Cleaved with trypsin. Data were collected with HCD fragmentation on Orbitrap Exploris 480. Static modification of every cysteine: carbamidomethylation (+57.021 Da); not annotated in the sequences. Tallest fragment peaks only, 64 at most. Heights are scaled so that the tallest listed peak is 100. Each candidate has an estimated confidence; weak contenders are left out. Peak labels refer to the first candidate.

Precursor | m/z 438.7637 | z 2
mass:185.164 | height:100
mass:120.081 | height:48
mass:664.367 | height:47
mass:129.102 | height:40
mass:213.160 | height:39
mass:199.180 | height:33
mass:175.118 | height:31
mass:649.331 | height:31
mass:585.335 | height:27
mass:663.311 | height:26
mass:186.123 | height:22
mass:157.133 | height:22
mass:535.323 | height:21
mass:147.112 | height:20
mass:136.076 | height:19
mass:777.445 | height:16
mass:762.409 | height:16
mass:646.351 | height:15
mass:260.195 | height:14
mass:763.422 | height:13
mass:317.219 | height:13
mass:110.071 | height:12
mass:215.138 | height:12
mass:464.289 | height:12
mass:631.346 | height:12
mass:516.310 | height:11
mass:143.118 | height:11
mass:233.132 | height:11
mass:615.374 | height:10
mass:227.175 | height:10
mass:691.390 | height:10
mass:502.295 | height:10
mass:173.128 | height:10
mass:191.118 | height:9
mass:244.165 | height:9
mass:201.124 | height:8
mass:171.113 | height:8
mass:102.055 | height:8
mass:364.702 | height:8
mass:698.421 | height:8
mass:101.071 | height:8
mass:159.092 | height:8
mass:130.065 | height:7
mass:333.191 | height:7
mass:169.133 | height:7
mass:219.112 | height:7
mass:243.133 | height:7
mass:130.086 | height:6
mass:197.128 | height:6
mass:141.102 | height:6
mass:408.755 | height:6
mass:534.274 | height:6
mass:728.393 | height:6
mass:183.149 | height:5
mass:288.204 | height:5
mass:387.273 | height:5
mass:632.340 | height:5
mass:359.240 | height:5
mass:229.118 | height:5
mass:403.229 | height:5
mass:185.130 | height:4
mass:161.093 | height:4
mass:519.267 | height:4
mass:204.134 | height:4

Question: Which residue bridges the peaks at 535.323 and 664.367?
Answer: Peak-to-peak difference 129.044; matches glutamate (E), residue mass 129.043.

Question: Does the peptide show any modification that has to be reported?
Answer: None.

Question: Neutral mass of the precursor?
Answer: By the relation M = (m/z − 1.00728) × 2, M is 875.513 Da.

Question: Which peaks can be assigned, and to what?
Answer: y2+ at 260.20, y3+ at 317.22, y4+ at 464.29, y5+ at 535.32, y6+ at 664.37, y7+ at 777.45, b2+ at 213.16, y6-H2O+ at 646.35, b7-NH3+ at 728.39, b7-NH3++ at 364.70, a2+ at 185.16, FGK internal at 333.19, immonium E at 102.06, immonium F at 120.08

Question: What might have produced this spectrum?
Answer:
- VLEAFGKL	0.99

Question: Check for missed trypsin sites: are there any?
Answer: 1 altogether: after K7.

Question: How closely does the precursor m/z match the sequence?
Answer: From the calculated m/z, 438.7631, an error of +1.4 ppm follows.

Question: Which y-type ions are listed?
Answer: y2, y3, y4, y5, y6 and y7.

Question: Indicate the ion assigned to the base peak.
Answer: The signal at m/z 185.164 corresponds to a2+, namely the first 2 residues (VL), charge 1+, minus CO.